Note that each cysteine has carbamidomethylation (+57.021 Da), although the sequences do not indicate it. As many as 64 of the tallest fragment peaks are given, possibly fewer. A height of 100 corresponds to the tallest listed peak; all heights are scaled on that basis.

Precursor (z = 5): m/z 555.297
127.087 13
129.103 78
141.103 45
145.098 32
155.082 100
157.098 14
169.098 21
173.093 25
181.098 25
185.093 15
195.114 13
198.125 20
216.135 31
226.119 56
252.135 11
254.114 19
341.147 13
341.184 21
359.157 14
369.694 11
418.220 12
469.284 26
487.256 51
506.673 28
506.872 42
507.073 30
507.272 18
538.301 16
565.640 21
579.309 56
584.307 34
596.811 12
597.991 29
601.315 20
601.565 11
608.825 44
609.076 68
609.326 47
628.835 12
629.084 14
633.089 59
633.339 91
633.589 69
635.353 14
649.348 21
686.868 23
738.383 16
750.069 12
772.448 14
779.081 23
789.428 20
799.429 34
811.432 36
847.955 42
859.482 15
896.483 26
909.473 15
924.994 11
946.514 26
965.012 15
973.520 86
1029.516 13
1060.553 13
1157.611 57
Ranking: {"ATAPPSSSKPGPPPQSKPNSSFRPPQK": 0.99}
PTMs: none | Molecular formula: C122H194N36O38 | Share of listed intensity explained: 66% | Backbone bonds with an ion: 16 of 26 | Species: Homo sapiens | Residues whose order the peaks leave open: A1-T2, S7-K9, P14-Q15, S16-K17, F22-K27
Peak annotations:
129.103 → y1-H2O
141.103 → internal AP-CO
145.098 → a2
155.082 → b2-H2O
157.098 → internal PS-CO
169.098 → internal AP
173.093 → b2
185.093 → internal PS
195.114 → internal PP
216.135 → a3
226.119 → b3-H2O
252.135 → internal PGP
341.184 → b4
359.157 → internal PSSS
487.256 → internal PSSSK
506.673 → y24^5
506.872 → y24^5 iso1
507.073 → y24^5 iso2
507.272 → y24^5 iso3
538.301 → internal PPQSK
565.640 → y15+++
579.309 → y10++
584.307 → internal PPSSSK
597.991 → y16+++
635.353 → internal PPPQSK
649.348 → y18+++
686.868 → y12++
750.069 → y21+++
772.448 → y6
779.081 → y22+++
799.429 → y14++
811.432 → y23+++
847.955 → y15++
859.482 → y7
896.483 → y16++
924.994 → y17++
946.514 → y8
965.012 → y18-NH3++
973.520 → y18++
1060.553 → y9
1157.611 → y10

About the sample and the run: Sample species: Homo sapiens. Peptides were fragmented with HCD.